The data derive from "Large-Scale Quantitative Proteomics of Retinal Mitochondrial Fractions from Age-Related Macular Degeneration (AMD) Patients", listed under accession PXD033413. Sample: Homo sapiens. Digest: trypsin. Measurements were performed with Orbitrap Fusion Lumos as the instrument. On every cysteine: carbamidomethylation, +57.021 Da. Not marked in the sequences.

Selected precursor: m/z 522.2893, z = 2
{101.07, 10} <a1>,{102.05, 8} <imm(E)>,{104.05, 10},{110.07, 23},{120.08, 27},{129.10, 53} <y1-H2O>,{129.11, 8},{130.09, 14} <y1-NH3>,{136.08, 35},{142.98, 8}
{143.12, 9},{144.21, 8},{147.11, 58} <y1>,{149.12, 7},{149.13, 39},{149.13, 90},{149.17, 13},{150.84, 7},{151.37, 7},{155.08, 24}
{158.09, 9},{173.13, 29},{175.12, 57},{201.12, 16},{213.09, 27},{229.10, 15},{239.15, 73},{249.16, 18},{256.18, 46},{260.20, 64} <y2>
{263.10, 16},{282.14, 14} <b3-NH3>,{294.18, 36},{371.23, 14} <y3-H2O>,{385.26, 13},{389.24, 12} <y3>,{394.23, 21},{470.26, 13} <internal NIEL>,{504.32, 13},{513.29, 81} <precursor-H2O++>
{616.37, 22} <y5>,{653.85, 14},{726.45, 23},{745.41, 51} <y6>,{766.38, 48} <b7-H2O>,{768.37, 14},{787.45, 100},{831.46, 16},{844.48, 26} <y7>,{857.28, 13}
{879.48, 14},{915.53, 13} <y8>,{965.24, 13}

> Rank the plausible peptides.
QAVENIELK
Confidence: almost certain

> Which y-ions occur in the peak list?
y1, y2, y3, y5, y6, y7 and y8.

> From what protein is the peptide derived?
Ribosomal protein uL3-like (RPL3L, Q92901), residues 358 to 366.

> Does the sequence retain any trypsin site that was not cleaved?
It has none.

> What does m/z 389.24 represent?
It is y3 at m/z 389.24: the last 3 residues (ELK), charge 1+.